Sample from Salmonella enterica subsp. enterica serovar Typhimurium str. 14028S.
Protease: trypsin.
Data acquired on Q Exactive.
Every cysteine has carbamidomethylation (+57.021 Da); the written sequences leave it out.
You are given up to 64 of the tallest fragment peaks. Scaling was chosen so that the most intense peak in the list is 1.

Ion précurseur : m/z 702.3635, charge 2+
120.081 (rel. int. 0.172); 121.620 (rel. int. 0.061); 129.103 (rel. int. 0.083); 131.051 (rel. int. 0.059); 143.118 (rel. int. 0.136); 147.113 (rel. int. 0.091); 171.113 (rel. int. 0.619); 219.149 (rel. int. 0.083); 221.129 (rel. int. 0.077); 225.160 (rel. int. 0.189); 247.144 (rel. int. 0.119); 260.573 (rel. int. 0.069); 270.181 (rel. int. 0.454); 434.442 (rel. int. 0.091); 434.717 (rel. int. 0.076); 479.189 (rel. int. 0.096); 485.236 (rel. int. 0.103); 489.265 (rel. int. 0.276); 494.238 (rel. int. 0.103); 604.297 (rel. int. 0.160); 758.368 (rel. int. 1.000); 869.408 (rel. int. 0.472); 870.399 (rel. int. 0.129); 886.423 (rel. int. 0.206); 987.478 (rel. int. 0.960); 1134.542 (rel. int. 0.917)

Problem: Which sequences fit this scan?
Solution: VAVFTQGPN[Deamidated]AEAAK, probability 98%

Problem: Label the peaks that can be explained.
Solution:
147.113 → y(1)
489.265 → y(5)
604.297 → y(6)
758.368 → y(8)
886.423 → y(9)
987.478 → y(10)
494.238 → y(10) 2+
1134.542 → y(11)
171.113 → b(2)
270.181 → b(3)
129.103 → y(1)-H2O
869.408 → y(9)-NH3
434.717 → y(9)-H2O 2+
485.236 → y(10)-H2O 2+
143.118 → a(2)
219.149 → internal VF-CO
247.144 → internal VF
120.081 → immonium F